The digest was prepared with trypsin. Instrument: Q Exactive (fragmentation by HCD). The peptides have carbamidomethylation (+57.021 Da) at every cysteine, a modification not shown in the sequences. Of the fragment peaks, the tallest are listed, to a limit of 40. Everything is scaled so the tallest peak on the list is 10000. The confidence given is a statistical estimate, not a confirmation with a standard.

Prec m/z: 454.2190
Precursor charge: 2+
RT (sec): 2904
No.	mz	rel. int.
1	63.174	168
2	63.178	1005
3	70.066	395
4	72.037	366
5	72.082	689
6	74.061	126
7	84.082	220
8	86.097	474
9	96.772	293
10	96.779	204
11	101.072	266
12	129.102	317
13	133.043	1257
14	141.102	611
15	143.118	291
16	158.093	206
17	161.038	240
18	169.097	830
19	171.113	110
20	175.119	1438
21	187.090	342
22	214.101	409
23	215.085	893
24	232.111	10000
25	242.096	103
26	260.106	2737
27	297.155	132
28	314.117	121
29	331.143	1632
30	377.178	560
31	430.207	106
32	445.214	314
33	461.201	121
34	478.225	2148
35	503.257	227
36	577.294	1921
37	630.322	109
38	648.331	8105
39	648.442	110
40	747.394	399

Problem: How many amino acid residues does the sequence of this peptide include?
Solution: The peptide has 8 residues.

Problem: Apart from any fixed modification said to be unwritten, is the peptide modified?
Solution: The answer is no.

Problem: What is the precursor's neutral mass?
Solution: Neutral mass = 2 × (m/z − 1.00728) = 906.423 Da.

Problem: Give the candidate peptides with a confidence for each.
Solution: CVAVTSDR
How sure: confident

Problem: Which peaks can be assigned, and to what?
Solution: 72.08 [immonium V]; 74.06 [immonium T]; 133.04 [a1]; 143.12 [internal VA-CO]; 158.09 [y1-NH3]; 171.11 [internal VA]; 175.12 [y1]; 232.11 [a2]; 242.10 [b2-H2O]; 260.11 [b2]; 331.14 [b3]; 377.18 [y3]; 445.21 [p-H2O^2]; 461.20 [y4-NH3]; 478.23 [y4]; 577.29 [y5]; 630.32 [y6-H2O]; 648.33 [y6]; 747.39 [y7]

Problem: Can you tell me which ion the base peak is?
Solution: The ion observed at m/z 232.111 is a2. It represents the first 2 residues (CV), charge 1+, minus CO.

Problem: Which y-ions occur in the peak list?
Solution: y1, y3, y4, y5, y6 and y7.

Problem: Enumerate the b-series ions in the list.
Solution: b2 and b3.